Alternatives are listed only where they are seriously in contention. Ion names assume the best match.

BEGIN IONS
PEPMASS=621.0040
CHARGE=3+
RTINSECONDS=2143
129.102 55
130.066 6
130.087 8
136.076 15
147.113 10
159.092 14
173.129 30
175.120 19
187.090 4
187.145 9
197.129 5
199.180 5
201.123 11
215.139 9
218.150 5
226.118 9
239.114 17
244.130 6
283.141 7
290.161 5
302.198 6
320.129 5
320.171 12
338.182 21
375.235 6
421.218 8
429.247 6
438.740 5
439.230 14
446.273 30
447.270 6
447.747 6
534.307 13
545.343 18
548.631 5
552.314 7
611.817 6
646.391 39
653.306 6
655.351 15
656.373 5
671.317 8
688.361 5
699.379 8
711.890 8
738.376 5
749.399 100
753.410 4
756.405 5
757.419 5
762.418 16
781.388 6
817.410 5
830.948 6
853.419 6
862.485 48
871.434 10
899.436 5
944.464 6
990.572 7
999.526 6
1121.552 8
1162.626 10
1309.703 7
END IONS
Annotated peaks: 173.129 = a(2), 175.120 = y(1), 187.145 = internal-TL-CO, 197.129 = internal-TL-H2O, 201.123 = b(2), 215.139 = internal-TL, 239.114 = internal-HT, 244.130 = internal-DK, 320.171 = b(3)-H2O, 338.182 = b(3), 375.235 = y(3), 421.218 = b(4)-H2O, 429.247 = y(4)-NH3, 439.230 = b(4), 446.273 = y(4), 534.307 = b(5)-H2O, 545.343 = y(5), 552.314 = b(5), 646.391 = y(6), 655.351 = y(12)++, 699.379 = b(6), 711.890 = y(13)++, 749.399 = y(7), 753.410 = y(14)-H2O++, 756.405 = b(7), 762.418 = y(14)++, 830.948 = y(15)++, 853.419 = b(8)-H2O, 862.485 = y(8), 871.434 = b(8), 990.572 = y(9), 999.526 = b(9), 1162.626 = y(11), 1309.703 = y(12)
Best hit: SLHTLFGDKLCTVASLR, confident, 99%
Formula: C82H137N23O24S
Matched intensity: 68%
Bond coverage: 14 of 16
Source protein: Albumin (ALB, A0A384C9B0)
Protein positions: 89-105
Observed mass: 1859.990 Da

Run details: The sample analysed here came from Ursus arctos arctos. EDTA plasma denatured with deoxycholate, reduced, alkylated, 50K MWCO filtration, permeate trypsin digested, StageTip desalted; nanoLC (C18, 60 min gradient) Q Exactive HF, data-dependent top-20 HCD, positive mode. Sample conditions: material: blood plasma (EDTA); extract: 50K MWCO filter permeate. Proteins were digested with trypsin. Acquisition: HCD on Q Exactive HF.